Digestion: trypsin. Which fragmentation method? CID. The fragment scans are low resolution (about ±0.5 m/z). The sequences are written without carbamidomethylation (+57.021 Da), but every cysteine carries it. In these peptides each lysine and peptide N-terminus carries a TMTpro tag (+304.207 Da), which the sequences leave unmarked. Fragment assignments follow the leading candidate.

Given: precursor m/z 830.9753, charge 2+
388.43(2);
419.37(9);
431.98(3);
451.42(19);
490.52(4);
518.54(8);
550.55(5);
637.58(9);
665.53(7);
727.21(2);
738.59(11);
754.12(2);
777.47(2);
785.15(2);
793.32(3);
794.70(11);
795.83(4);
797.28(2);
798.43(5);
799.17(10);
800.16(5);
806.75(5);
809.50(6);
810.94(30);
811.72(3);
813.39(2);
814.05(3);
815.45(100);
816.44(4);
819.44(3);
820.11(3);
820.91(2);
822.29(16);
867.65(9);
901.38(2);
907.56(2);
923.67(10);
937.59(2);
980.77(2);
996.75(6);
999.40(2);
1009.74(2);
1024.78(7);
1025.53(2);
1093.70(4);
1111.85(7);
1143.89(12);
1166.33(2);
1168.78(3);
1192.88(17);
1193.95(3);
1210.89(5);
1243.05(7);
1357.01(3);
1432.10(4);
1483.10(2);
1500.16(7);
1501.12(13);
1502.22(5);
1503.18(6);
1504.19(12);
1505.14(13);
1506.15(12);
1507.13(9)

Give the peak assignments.
y1 = 451.42 | y2 = 550.55 | y4 = 738.59 | y5 = 867.65 | y7 = 1143.89 | y8 = 1243.05 | b1 = 419.37 | b2 = 518.54 | b3 = 665.53 | b4 = 794.70 | b5 = 923.67 | b6 = 1024.78 | b7 = 1111.85 | b8 = 1210.89 | b4-NH3 = 777.47 | b7-H2O = 1093.70 | b8-H2O = 1192.88 | a2 = 490.52 | y3 or a3 = 637.58 | parent-H2O++ = 822.29 | b4 13C = 795.83 | b8-H2O 13C = 1193.95

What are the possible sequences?
NVFEETSVK
How sure: 99%
Competing matches: -

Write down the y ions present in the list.
y1, y2, y4, y5, y7 and y8.

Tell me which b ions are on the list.
b1, b2, b3, b4, b5, b6, b7 and b8.

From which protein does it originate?
Epidermal growth factor receptor substrate 15 (EPS15, P42566), residues 755 to 763.

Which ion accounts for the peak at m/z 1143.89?
Identity of m/z 1143.89: y7 - the last 7 residues (FEETSVK), charge 1+.